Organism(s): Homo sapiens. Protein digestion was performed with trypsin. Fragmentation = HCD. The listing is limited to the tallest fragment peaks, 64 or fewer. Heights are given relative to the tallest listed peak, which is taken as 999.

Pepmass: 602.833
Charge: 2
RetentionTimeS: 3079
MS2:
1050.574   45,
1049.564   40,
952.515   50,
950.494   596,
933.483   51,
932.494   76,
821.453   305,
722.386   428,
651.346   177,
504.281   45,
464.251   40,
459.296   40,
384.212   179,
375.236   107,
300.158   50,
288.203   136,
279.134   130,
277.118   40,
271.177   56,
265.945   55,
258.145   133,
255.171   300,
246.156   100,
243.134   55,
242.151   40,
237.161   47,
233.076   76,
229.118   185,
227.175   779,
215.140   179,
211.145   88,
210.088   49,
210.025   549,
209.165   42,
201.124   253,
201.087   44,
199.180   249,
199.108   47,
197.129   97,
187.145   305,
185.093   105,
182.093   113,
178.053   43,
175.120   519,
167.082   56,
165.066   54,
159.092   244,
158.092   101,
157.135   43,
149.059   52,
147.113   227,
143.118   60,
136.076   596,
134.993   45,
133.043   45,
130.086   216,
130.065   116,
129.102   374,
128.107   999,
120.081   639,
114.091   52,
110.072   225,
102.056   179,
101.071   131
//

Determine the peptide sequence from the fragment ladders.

Precursor at m/z 602.833 and 2+, hence neutral mass 1203.651 Da.

y series, reading in from the C-terminus, initial value water plus a proton (19.018):
y1 175.120: +156.102 = R
y2 288.203: +113.083 = L/I
y3 375.236: +87.033 = S
y4 504.281: +129.045 = E
y5 651.346: +147.065 = F
y6 722.386: +71.040 = A
y7 821.453: +99.067 = V
y8 950.494: +129.041 = E
y9 1049.564: +99.070 = V
Gap between the last y ion and the whole peptide (MH+): 155.09 = L/I with the terminal +42.01

In the b series, reading runs from the N-terminus and begins at a proton (1.007):
b? 255.171: +254.164 = unidentified residues
b? 384.212: +129.041 = E

The match is (+42.01)-LVEVAFESLR (calculated mass 1203.650 Da). The masses do not tell L from I, so that choice is not read from the ladders.

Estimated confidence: 0.99
Peak assignments: E immonium = 102.056, F immonium = 120.081, a1 = 128.107, y1-NH3 = 158.092, y1 = 175.120, internal SL = 201.124, a2 = 227.175, internal VE = 229.118, b2-H2O = 237.161, b2 = 255.171, y2-NH3 = 271.177, internal FE = 277.118, y2 = 288.203, internal EVA = 300.158, y3 = 375.236, b3 = 384.212, y4 = 504.281, y5 = 651.346, y6 = 722.386, y7 = 821.453, y8-H2O = 932.494, y8 = 950.494, y9 = 1049.564, y9 iso1 = 1050.574